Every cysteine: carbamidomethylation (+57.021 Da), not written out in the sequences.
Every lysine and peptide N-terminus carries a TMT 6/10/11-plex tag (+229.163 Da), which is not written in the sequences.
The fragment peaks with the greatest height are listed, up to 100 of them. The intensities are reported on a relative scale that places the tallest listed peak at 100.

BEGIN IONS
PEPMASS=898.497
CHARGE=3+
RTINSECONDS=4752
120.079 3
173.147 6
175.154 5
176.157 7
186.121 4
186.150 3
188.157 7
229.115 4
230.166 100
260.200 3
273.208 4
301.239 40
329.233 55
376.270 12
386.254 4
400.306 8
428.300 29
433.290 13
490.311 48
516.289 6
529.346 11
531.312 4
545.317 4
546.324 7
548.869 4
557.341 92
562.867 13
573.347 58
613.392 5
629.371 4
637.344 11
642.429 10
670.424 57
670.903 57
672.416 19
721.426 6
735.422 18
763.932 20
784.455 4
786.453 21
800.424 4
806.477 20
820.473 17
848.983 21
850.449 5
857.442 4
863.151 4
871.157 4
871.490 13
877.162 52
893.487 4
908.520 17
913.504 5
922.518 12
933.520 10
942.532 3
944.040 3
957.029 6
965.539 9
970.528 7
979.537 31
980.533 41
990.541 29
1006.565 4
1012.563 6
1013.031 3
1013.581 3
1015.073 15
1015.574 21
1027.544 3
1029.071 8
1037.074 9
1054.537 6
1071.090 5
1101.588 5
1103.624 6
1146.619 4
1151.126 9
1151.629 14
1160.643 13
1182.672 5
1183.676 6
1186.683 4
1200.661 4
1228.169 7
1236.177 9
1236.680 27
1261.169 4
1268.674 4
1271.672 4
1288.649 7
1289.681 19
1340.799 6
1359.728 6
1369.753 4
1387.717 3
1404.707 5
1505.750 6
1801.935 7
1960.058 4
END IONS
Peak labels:
y1+ +K	376.27
y2+ +G	433.29
y3+ +G	490.31
y4+ +M[+15.9949]	637.34
y6+ +NV	850.45
y8+ +GF	1054.54
b1+ +V	329.23
b2+ +V	428.30
b3+ +E	557.34
b4+ +L	670.42
b6++ +PK	562.87
b7++ +T	613.39
b8+ +D	1340.80
b8++	670.90
b9++ +E	735.42
b10++ +G	763.93
b11++ +L	820.47
b12++ +G	848.98
b13++ +F	922.52
b14++ +N	979.54
b15++ +V	1029.07
y4-CH4SO+	573.35
y5-CH4SO+	672.42
y6-CH4SO+	786.45
y7-CH4SO+	933.52
y8-CH4SO+	990.54
y9-CH4SO+	1103.62
y10-CH4SO+	1160.64
y11-CH4SO+	1289.68
y12-CH4SO+	1404.71
y13-CH4SO+	1505.75
y15-CH4SO+	1960.06
b13-H2O++	913.50
b14-H2O++	970.53
a1+	301.24
a2+	400.31
a3+	529.35
a4+	642.43
p-CH4SO+++	877.16
int VE	229.12
int PKTDE	800.42
int PKTDEG	857.44
F immonium	120.08
intact tag	230.17
Best match: VVELPKTDEGLGFNVM[+15.9949]GGK (99%)
Molecular formula: C112[13C]12H204N25[15N]3O35S | Intensity explained: 70% | Bond coverage: 17 of 18 | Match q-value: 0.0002 | Organism: Mus musculus | Observed mass: 2692.469 Da

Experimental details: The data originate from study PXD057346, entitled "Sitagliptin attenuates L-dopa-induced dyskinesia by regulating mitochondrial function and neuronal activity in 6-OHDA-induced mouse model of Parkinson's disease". Biological source: Mus musculus. The sample: run type: fraction series; material: striatum; mixed conditions: vehicle + L-dopa and sitagliptin + L-dopa; fraction: fraction 09. Digest: trypsin. Instrument and fragmentation method: Orbitrap Exploris 240, HCD.